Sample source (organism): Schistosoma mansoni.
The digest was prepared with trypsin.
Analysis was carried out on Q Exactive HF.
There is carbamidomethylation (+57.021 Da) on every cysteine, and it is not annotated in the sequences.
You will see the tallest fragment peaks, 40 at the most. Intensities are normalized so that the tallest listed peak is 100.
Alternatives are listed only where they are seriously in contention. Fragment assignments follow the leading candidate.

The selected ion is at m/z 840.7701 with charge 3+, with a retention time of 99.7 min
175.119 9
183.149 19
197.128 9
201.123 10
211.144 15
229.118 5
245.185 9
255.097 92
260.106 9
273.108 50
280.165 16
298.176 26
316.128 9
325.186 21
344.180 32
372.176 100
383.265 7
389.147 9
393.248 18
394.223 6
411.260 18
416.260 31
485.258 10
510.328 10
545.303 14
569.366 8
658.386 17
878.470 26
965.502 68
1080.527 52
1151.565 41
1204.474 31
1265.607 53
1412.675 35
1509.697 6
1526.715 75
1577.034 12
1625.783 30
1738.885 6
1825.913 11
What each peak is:
ion	m/z
y1	175.119
LP-CO internal	183.149
IS internal	201.123
LP internal	211.144
EV internal	229.118
b2-H2O	255.097
b2	273.108
PIS-H2O internal	280.165
PIS internal	298.176
a3	344.180
b3	372.176
LPIS internal	411.260
y4	416.260
b4	485.258
PISLV internal	510.328
y5	545.303
y6	658.386
y8	878.470
y9	965.502
y10	1080.527
y11	1151.565
y12	1265.607
y13	1412.675
y14-NH3	1509.697
y14	1526.715
y15	1625.783
y16	1738.885
y17	1825.913
Best hit: [Acetyl]-TEVLPISLVNFNADSGYLEGLAR
Reliability: confident, 99%
Other candidates: none found
Mods: acetylation on the N-terminus
Formula: C113H178N28O37
Precursor error: -0.9 ppm
Share of listed intensity explained: 86%
Cleavages seen: 17 of 22
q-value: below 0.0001
Taxon: Schistosoma mansoni
Precursor neutral mass: 2519.288 Da